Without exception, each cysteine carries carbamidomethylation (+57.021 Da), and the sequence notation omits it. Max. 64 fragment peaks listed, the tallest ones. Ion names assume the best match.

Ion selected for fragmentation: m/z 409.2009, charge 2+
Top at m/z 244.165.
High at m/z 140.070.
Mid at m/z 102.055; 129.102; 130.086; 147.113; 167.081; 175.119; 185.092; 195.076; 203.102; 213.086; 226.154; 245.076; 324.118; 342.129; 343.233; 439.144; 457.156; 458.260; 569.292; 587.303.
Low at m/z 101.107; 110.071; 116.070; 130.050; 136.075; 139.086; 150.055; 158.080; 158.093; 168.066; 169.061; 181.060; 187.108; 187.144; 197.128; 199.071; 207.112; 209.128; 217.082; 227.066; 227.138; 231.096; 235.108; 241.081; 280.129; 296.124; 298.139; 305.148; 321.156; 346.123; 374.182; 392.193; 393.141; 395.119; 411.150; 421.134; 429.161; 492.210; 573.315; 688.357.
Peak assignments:
m/z 101.107: imm(K)
m/z 102.055: a1
m/z 129.102: y1-H2O
m/z 130.086: y1-NH3
m/z 147.113: y1
m/z 197.128: internal VP
m/z 203.102: a2
m/z 213.086: b2-H2O
m/z 217.082: internal ED-CO
m/z 226.154: y2-H2O
m/z 227.066: internal ED-H2O
m/z 227.138: y2-NH3
m/z 231.096: b2
m/z 244.165: y2
m/z 245.076: internal ED
m/z 342.129: b3-H2O
m/z 343.233: y3
m/z 346.123: internal TED
m/z 457.156: b4-H2O
m/z 458.260: y4
m/z 569.292: y5-H2O
m/z 587.303: y5
m/z 688.357: y6
Match: ETEDVPK
Confidence in the match: 98%
PTMs: none
Chemical formula: C34H56N8O15
Calculated mass: 816.3865 Da
Cleavages seen: 6 of 6
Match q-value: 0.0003
Order taken from the database: none

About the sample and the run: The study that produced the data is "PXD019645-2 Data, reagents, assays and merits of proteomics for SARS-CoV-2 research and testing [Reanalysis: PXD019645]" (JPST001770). Peptides were generated by digestion with trypsin. Acquisition instrument: Orbitrap Fusion Lumos.